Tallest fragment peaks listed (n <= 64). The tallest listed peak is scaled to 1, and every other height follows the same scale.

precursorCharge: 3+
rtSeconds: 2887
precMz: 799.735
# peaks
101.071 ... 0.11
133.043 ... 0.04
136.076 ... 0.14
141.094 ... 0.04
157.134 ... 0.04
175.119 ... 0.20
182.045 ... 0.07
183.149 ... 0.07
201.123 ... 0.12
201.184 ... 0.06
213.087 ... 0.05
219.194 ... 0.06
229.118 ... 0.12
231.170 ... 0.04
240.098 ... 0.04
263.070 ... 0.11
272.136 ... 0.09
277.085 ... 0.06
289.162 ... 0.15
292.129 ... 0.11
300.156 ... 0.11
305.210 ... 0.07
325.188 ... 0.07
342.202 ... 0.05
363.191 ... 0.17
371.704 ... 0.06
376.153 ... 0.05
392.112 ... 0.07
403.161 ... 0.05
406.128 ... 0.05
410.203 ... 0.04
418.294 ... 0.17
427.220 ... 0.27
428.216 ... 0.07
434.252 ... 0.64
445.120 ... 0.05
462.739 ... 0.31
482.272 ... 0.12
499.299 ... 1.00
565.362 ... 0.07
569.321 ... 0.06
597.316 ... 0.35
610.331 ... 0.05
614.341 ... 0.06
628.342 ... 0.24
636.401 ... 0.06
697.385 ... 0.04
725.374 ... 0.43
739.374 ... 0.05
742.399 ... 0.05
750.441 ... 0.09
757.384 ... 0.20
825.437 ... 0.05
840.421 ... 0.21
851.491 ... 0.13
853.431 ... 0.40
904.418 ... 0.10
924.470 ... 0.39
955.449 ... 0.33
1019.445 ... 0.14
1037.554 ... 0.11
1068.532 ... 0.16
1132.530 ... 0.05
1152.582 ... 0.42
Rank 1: [iTRAQ8plex]-EYQQALDILDM[Oxidation]EEPINR
Match probability: 0.99
PTMs: an iTRAQ 8-plex tag on the N-terminus and oxidation on M11; Cleavages seen: 15 of 16; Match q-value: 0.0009; Stretches of unproven order: P14-I15
Marked peaks:
175.12 → y1
289.16 → y2
499.30 → y4
628.34 → y5
757.38 → y6
904.42 → y7
1019.45 → y8
1132.53 → y9
434.25 → b1
597.32 → b2
725.37 → b3
853.43 → b4
924.47 → b5
1037.55 → b6
1152.58 → b7
272.14 → y2-NH3
482.27 → y4-NH3
610.33 → y5-H2O
739.37 → y6-H2O
840.42 → y7-CH4SO
955.45 → y8-CH4SO
1068.53 → y9-CH4SO
569.32 → a2
697.39 → a3
825.44 → a4
201.12 → internal-LD-CO
229.12 → internal-LD
263.07 → internal-DM[Oxidation]
277.09 → internal-M[Oxidation]E
292.13 → internal-YQ
300.16 → internal-ALD
325.19 → internal-PIN
342.20 → internal-LDI
376.15 → internal-LDM[Oxidation]
392.11 → internal-DM[Oxidation]E
406.13 → internal-M[Oxidation]EE
428.22 → internal-QALD
101.07 → immonium Q
136.08 → immonium Y
305.21 → whole tag

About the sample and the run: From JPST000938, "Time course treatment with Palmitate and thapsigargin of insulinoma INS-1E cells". Sampled organism(s): Rattus rattus. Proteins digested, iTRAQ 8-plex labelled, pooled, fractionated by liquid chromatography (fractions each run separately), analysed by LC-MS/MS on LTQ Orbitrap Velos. Sample conditions: material: INS-1E insulinoma cells; strain: INS-1E. The sample was digested using trypsin. The peptide ions were fragmented by HCD; the mass spectrometer was LTQ Orbitrap Velos.